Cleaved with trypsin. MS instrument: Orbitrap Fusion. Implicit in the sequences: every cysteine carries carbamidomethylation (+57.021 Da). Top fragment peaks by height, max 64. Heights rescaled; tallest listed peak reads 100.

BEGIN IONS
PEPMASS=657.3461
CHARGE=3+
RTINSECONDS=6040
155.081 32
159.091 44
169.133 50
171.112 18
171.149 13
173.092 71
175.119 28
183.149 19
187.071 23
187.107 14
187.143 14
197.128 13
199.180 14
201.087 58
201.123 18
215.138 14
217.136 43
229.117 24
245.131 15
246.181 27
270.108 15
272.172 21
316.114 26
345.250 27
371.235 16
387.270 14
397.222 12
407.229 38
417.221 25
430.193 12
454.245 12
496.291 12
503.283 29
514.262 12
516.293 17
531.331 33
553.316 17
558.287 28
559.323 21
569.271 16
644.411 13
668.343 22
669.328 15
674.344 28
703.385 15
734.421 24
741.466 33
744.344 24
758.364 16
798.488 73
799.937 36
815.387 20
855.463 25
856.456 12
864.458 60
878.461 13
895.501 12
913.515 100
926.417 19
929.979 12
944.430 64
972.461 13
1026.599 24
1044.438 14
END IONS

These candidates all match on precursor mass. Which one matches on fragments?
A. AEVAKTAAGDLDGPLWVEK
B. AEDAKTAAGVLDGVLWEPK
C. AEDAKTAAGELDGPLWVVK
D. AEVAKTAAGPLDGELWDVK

AEDAKTAAGELDGPLWVVK, option C. Tally of matched b and y ions: 1 for A, 5 for B, 14 for C and 2 for D.

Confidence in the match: 0.99
Labelled peaks:
155.081 internal-GP
159.091 imm(W)
173.092 a2
187.071 internal-DA
201.087 b2
201.123 internal-LD-28
229.117 internal-LD
246.181 y2
270.108 internal-DGP
316.114 b3
345.250 y3
371.235 y6^2
397.222 internal-PLW
454.245 internal-GPLW
496.291 internal-PLWV
531.331 y4
644.411 y5
741.466 y6
758.364 b8
798.488 y7
815.387 b9
895.501 y8-18
913.515 y8
926.417 b10-18
944.430 b10
1026.599 y9